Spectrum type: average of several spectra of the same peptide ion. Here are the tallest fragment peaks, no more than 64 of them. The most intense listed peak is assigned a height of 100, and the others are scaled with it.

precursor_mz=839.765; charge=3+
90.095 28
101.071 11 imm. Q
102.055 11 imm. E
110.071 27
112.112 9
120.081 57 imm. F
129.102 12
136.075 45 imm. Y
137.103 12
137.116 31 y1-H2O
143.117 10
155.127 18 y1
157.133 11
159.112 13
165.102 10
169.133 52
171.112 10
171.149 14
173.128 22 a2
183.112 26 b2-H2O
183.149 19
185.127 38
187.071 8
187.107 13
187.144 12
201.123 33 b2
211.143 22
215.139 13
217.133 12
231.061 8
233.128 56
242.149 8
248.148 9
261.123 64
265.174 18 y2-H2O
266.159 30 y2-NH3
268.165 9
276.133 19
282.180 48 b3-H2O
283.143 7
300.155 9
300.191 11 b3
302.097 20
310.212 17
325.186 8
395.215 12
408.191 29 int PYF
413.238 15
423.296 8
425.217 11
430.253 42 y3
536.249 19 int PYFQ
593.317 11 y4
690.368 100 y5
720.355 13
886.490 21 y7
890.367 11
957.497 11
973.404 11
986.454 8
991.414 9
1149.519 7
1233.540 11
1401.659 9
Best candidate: ISVVGMYR[Label:13C(6)15N(4)]NEETLEPVPYFQK[Label:13C(6)15N(2)], probability 0.90
Formula: C102[13C]12H175N21[15N]6O34S; Bonds covered: 7 of 20; Protein's organism: Escherichia coli

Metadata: The specimen is from Escherichia coli. Fragmentation by HCD.